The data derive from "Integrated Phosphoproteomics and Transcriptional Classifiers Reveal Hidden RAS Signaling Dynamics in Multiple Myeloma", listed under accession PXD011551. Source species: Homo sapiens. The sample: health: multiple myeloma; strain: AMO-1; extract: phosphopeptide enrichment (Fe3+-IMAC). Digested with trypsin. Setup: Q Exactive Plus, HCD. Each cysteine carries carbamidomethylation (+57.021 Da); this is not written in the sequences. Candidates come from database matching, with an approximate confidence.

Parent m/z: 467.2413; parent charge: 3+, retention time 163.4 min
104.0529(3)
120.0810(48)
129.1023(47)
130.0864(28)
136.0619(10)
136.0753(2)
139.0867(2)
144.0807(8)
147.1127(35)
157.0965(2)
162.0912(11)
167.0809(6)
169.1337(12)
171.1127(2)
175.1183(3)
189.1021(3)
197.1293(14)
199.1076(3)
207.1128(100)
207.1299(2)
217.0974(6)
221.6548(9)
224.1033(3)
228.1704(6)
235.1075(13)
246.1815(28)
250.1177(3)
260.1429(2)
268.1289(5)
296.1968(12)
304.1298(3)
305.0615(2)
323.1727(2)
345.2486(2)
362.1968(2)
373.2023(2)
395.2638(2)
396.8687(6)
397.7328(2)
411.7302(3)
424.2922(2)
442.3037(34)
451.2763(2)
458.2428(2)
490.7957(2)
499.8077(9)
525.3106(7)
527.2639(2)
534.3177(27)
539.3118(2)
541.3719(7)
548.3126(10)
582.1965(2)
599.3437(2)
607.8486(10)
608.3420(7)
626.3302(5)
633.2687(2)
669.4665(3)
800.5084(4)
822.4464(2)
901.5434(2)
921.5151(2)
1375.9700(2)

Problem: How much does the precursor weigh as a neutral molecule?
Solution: 1398.702 Da [(m/z − 1.00728) × 3].

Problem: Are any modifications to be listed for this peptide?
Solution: Yes. Modification list: phosphorylation on S3.

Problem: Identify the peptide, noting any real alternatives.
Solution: SFS[Phospho]PTMKVPVVK
Confidence in the match: 0.99

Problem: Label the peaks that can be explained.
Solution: y1 (147.1127), y2 (246.1815), y3 (345.2486), y4 (442.3037), y4 2+ (221.6548), y5 (541.3719), y6 (669.4665), y7 (800.5084), y8 2+ (451.2763), y9 2+ (499.8077), b2 (235.1075), y1-H2O (129.1023), y1-NH3 (130.0864), y2-H2O (228.1704), y4-H2O (424.2922), y10-H3PO4 2+ (534.3177), y11-H3PO4 2+ (607.8486), b2-H2O (217.0974), b3-H3PO4 (304.1298), b5-H2O (582.1965), b6-H3PO4 (633.2687), a2 (207.1128), internal-VP-CO (169.1337), internal-PT-CO (171.1127), internal-VP (197.1293), internal-PT (199.1076), internal-MK (260.1429), internal-VPV (296.1968), internal-VPVV (395.2638), internal-PTMK (458.2428), Imm-M (104.0529), Imm-F (120.0810)

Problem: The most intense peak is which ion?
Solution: Peak at m/z 207.1128, assigned a2: the first 2 residues (SF), charge 1+, minus CO.

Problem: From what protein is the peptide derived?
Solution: Protein strawberry notch homolog 1 (SBNO1, A3KN83), residues 212 to 223.

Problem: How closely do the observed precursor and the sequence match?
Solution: The deviation from the calculated m/z of 467.2400 is +2.7 ppm.

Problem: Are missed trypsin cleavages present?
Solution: 1 missed, following K7.